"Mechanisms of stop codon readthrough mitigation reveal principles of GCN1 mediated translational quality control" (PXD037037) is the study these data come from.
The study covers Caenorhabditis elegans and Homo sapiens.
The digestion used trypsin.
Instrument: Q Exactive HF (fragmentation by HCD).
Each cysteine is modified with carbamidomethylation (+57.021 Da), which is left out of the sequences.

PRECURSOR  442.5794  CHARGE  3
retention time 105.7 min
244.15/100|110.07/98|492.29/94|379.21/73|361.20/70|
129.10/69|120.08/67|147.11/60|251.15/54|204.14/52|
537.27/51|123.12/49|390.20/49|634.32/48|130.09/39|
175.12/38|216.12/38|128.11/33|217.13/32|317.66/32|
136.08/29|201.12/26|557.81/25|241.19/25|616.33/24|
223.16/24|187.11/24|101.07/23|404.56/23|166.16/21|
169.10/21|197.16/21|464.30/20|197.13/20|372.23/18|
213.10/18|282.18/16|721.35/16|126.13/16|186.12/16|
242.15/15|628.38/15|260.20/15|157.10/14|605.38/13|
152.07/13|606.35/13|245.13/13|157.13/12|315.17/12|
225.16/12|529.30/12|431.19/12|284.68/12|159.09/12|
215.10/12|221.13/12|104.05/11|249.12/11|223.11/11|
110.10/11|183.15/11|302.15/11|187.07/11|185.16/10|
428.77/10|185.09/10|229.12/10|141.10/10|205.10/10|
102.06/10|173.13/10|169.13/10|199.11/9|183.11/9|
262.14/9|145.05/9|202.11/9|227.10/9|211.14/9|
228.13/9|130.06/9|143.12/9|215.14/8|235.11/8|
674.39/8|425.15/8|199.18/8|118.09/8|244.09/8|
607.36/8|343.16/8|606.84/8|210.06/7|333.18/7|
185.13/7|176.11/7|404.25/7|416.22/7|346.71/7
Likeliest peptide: HLQLLSPFGEGK (99%)
PTMs: none | Elemental formula: C61H96N16O17 | Monoisotopic mass: 1324.7139 Da | Bonds covered: 10 of 11 | Protein: Uncharacterized helicase C28H8.3 (C28H8.3, Q09475) | Protein positions: 1458-1469 | Species: Caenorhabditis elegans | Order taken from the database: H1-L2
Peak identities:
imm H: 110.07
b4: 492.29
b3: 379.21
b3-H2O: 361.20
y1-H2O: 129.10
imm F: 120.08
y1: 147.11
b2: 251.15
y2: 204.14
y5: 537.27
y4: 390.20
y6: 634.32
y1-NH3: 130.09
PF-CO internal: 217.13
y6^2+: 317.66
LS internal: 201.12
a2: 223.16
y2-NH3: 187.11
imm Q: 101.07
a4: 464.30
y7: 721.35
y2-H2O: 186.12
LQ internal: 242.15
SP-CO internal: 157.10
b5: 605.38
PF internal: 245.13
y3-H2O: 315.17
PFGE internal: 431.19
PFG internal: 302.15
GE internal: 187.07
SP internal: 185.09
FG internal: 205.10
imm E: 102.06
LS-CO internal: 173.13
LS-H2O internal: 183.11
GEG internal: 244.09
y3: 333.18
b6^2+: 346.71